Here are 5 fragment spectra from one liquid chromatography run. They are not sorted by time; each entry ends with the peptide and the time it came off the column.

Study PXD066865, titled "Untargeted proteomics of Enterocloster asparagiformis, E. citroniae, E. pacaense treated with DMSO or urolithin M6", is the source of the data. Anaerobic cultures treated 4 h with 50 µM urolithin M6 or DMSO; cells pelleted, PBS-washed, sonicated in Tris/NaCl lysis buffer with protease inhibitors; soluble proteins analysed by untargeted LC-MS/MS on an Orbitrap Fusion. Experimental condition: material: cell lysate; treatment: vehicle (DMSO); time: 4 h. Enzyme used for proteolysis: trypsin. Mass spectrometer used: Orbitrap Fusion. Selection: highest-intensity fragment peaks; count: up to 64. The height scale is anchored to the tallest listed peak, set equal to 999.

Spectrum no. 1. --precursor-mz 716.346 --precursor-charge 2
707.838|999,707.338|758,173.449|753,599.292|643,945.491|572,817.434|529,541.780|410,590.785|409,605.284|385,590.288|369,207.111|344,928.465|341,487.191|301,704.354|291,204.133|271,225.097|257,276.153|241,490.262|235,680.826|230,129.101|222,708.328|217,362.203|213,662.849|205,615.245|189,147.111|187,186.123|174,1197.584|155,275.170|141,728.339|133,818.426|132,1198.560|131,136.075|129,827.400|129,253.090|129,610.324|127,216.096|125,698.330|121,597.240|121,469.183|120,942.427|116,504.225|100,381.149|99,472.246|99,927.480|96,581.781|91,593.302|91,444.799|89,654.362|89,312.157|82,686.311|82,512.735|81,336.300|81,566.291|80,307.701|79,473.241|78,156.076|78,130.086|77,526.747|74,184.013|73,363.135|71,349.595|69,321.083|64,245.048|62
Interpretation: AYDHQLVDQSAGK [confident, 99%]
Peak identities:
- 707.838: precursor-NH3++
- 707.338: precursor-H2O++
- 599.292: y11++
- 945.491: y9
- 817.434: y8
- 541.780: y10++
- 590.785: y11-NH3++
- 605.284: y6
- 590.288: y11-H2O++
- 207.111: a2
- 928.465: y9-NH3
- 487.191: b4
- 704.354: y7
- 204.133: y2
- 225.097: internal DH-CO
- 490.262: y5
- 680.826: y12++
- 129.101: y1-H2O
- 362.203: y4
- 615.245: b5
- 147.111: y1
- 186.123: y2-H2O
- 1197.584: y11
- 275.170: y3
- 728.339: b6
- 136.075: imm Y
- 827.400: b7
- 253.090: internal DH
- 216.096: internal QS
- 597.240: b5-H2O
- 469.183: b4-H2O
- 942.427: b8
- 381.149: internal DHQ
- 472.246: y5-H2O
- 927.480: y9-H2O
- 473.241: y5-NH3
- 130.086: y1-NH3
- 526.747: b9-H2O++
tR = 46.6 min

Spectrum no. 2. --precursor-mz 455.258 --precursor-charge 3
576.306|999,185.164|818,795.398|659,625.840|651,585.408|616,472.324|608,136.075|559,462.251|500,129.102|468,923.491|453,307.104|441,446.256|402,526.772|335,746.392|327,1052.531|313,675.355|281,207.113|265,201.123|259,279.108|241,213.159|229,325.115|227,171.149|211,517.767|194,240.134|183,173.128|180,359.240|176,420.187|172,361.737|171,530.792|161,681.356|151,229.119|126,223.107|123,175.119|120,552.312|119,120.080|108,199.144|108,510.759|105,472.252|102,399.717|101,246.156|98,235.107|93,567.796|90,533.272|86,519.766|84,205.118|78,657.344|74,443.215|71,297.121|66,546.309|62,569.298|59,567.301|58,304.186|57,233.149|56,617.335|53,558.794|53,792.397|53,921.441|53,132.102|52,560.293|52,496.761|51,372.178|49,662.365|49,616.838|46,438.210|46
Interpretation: IVVEKNERYTL [confident, 99%]
Peak identities:
- 576.306: y9++
- 185.164: a2
- 795.398: y6
- 625.840: y10++
- 136.075: imm Y
- 462.251: y7++
- 923.491: y7
- 526.772: y8++
- 1052.531: y8
- 201.123: internal VE-CO
- 213.159: b2
- 171.149: internal VV-CO
- 517.767: y8-H2O++
- 681.356: y5
- 229.119: internal VE
- 552.312: y4
- 199.144: internal VV
- 567.796: y9-NH3++
- 567.301: y9-H2O++
- 233.149: y2
- 617.335: b10++ M+1
- 132.102: y1
- 616.838: b10++
tR = 64.9 min

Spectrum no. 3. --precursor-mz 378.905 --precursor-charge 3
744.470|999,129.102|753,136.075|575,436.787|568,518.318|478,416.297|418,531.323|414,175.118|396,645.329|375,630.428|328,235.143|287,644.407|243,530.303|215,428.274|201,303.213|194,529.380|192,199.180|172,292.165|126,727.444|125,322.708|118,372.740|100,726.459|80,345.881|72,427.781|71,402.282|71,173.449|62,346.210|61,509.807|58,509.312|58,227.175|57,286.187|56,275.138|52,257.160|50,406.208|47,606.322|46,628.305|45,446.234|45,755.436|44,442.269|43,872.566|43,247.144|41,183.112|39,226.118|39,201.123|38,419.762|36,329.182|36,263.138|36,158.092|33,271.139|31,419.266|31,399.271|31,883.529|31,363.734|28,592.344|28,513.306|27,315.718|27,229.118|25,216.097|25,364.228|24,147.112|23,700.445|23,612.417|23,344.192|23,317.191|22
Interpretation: VYKNTLIKR [confident, 99%]
Peak identities:
- 744.470: y6
- 136.075: imm Y
- 436.787: y7++
- 518.318: y8++
- 416.297: y3
- 175.118: y1
- 630.428: y5
- 235.143: a2
- 428.274: y7-NH3++
- 303.213: y2
- 529.380: y4
- 199.180: internal LI-CO
- 292.165: internal YK
- 727.444: y6-NH3
- 372.740: y6++
- 726.459: y6-H2O
- 345.881: y8+++
- 427.781: y7-H2O++
- 509.807: y8-NH3++
- 509.312: y8-H2O++
- 227.175: internal LI
- 286.187: y2-NH3
- 406.208: internal YKN
- 606.322: b5
- 442.269: internal NTLI
- 872.566: y7
- 329.182: internal NTL
- 263.138: b2
- 158.092: y1-NH3
- 399.271: y3-NH3
- 363.734: y6-H2O++
- 315.718: y5++
- 216.097: internal NT
- 364.228: y6-NH3++
- 612.417: y5-H2O
- 344.192: internal KNT
tR = 35.0 min

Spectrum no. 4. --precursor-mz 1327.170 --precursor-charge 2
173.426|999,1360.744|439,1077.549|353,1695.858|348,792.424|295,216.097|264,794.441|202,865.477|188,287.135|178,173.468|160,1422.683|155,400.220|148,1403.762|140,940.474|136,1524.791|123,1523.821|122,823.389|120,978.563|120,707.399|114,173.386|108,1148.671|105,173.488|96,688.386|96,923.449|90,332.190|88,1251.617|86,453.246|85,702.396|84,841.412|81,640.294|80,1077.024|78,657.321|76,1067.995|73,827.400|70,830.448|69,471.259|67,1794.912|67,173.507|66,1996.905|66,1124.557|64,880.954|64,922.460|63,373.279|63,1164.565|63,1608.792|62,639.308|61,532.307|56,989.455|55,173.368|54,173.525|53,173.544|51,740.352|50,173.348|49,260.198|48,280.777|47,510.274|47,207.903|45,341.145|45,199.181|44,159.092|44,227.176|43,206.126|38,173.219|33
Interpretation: NTAIAGETTVGDYPDGLLASGNYIIK [confident, 99%]
Peak identities:
- 1360.744: y13
- 1695.858: y16
- 216.097: b2
- 794.441: y7
- 865.477: y8
- 287.135: b3
- 400.220: b4
- 940.474: b10-H2O
- 1523.821: y14
- 978.563: y9
- 707.399: y6
- 1148.671: y11
- 453.246: b5-H2O
- 841.412: b9-H2O
- 640.294: b7-NH3
- 657.321: b7
- 471.259: b5
- 1794.912: y17
- 373.279: y3
- 639.308: b7-H2O
- 740.352: b8-H2O
- 260.198: y2
- 510.274: b6-H2O
- 199.181: internal LL-CO
- 227.176: internal LL
tR = 125.9 min

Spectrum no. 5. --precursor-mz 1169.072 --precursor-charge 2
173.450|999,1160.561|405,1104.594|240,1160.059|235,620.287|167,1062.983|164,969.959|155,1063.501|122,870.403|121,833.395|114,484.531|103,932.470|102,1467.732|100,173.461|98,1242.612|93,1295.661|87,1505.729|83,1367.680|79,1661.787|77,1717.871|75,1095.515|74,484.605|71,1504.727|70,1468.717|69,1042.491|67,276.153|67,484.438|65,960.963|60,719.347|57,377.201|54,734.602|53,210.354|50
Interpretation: LVADGGYGHTASLYVNVNETEK [confident, 99%]
Peak identities:
- 1160.561: precursor-NH3++
- 1160.059: precursor-H2O++
- 620.287: y5
- 1062.983: y20++
- 969.959: y18++
- 870.403: b9
- 833.395: y7
- 932.470: y8
- 1467.732: y13
- 1242.612: b13
- 1295.661: y11
- 1505.729: b15 M+1
- 1661.787: y15
- 1717.871: b17
- 1095.515: y9
- 1504.727: b15
- 1042.491: b11
- 276.153: y2
- 960.963: y18-H2O++
- 719.347: y6
- 377.201: y3
tR = 85.4 min